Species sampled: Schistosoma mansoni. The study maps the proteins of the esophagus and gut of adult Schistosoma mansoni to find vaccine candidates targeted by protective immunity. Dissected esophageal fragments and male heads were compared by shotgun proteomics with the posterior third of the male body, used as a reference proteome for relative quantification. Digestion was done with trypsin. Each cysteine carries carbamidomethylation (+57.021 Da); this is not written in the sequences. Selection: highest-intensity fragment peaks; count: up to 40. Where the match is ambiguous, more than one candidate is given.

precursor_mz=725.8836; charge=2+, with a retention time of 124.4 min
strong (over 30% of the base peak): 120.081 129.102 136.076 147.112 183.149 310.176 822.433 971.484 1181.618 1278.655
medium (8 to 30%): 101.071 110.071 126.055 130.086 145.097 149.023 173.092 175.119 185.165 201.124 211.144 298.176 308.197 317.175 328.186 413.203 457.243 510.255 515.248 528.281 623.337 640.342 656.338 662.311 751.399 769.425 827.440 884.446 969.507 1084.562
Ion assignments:
147.11 y1+
310.18 y2+
457.24 y3+
528.28 y4+
656.34 y5+
769.43 y6+
884.45 y7+
971.48 y8+
1084.56 y9+
1181.62 y10+
173.09 b2+
129.10 y1-H2O+
130.09 y1-NH3+
145.10 a2+
183.15 internal-PI-CO
201.12 internal-IS
211.14 internal-PI
298.18 internal-PIS
308.20 internal-PPI
413.20 internal-PISD
510.26 internal-PPISD
623.34 internal-PPISDL
101.07 imm. Q
120.08 imm. F
136.08 imm. Y
Proposed peptide: TAPPISDLQAFYK
Reliability: confident
Elemental formula: C68H103N15O20; Precursor mass error: +1.6 ppm; Share of listed intensity explained: 71%; Backbone bonds with an ion: 11 of 12; Protein match: arginine--tRNA ligase (A0A3Q0KM63); Residues: 64-76; Taxon: Schistosoma mansoni; Stretches of unproven order: T1-A2